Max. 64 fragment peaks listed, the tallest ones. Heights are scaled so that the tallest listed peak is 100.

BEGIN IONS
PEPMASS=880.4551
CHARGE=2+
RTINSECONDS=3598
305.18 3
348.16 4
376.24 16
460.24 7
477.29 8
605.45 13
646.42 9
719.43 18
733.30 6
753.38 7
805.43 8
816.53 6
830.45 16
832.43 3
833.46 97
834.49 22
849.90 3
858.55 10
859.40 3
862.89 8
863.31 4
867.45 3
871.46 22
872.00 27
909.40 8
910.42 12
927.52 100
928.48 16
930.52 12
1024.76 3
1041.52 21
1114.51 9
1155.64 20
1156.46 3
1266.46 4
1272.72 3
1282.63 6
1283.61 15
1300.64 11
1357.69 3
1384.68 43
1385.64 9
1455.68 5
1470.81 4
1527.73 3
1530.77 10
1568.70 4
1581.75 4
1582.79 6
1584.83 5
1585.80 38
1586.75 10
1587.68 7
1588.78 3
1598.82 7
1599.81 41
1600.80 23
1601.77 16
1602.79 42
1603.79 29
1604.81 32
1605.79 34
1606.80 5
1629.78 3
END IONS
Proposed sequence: [TMTpro]-ATQNNPPSWGLDR
Conf.: 99%
Other candidates: none close
Mods: a TMTpro tag on the N-terminus
Chemical formula: C70[13C]7H119N21[15N]2O24
Precursor error: -1.0 ppm
Matched intensity: 63%
Protein's organism: Streptomyces formicae
Termini: one end was not made by the enzyme
Residues whose order the peaks leave open: none
Ions assigned: 460.24 y4, 646.42 y5, 733.30 y6, 830.45 y7, 927.52 y8, 1041.52 y9, 1155.64 y10, 1283.61 y11, 1384.68 y12, 376.24 b1, 477.29 b2, 605.45 b3, 719.43 b4, 833.46 b5, 930.52 b6, 1114.51 b8, 1300.64 b9, 1357.69 b10, 1470.81 b11, 1585.80 b12, 909.40 y8-H2O, 910.42 y8-NH3, 816.53 b5-NH3, 1282.63 b9-H2O, 1568.70 b12-NH3, 348.16 a1, 805.43 a5, 1272.72 a9, 871.46 prec-H2O^2+, 834.49 b5 13C, 928.48 y8 13C, 1156.46 y10 13C, 1385.64 y12 13C, 1586.75 b12 13C

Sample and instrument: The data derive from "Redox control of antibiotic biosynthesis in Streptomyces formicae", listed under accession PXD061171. This one is from Streptomyces formicae. Sample details: material: whole-cell biomass; medium: SFM agar; time: 5 days growth. Digestion was done with trypsin. Spectra were acquired by CID fragmentation; the instrument was Orbitrap Eclipse. Fragment tolerance: 0.5 m/z.